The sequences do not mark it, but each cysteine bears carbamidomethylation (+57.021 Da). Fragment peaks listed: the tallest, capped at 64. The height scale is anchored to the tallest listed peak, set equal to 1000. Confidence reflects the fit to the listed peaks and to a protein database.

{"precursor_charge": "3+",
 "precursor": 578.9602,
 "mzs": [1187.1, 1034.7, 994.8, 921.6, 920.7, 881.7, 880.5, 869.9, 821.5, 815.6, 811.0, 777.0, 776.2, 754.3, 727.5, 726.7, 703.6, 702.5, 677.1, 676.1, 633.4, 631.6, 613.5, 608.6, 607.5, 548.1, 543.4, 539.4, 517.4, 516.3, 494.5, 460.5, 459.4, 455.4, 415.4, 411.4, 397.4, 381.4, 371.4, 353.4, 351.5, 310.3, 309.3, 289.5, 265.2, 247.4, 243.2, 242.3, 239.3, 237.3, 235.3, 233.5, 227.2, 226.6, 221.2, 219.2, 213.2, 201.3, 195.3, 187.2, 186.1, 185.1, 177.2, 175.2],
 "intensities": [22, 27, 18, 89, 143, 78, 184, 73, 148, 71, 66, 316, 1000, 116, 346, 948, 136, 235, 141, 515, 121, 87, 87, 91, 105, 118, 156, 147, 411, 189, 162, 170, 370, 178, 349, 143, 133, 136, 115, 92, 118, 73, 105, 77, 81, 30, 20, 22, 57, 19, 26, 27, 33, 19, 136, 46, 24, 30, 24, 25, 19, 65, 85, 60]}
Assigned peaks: b9++ (517.4) | y4+ (459.4) | y6+ (702.5) | b7+ (821.5) | b7++ (411.4) | b8+ (920.7) | b8+ M+1 (921.6) | y2+ (289.5) | y7+ (815.6) | y1+ (175.2)
Likeliest peptide: LESDTFQVLQDVANR
Estimated probability: 0.90
PTMs: none
Elemental formula: C74H119N21O27
Backbone bonds with an ion: 6 of 14
Protein's organism: Mus musculus

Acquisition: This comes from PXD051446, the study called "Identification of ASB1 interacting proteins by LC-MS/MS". The analysed material came from Mus musculus. Experimental condition: material: testis; treatment: anti-ASB1 immunoprecipitation; extract: immunoprecipitate, in-gel tryptic digest. Proteins were digested with trypsin. Instrument of acquisition: LTQ Orbitrap Velos. Fragment tolerance: 0.5 m/z.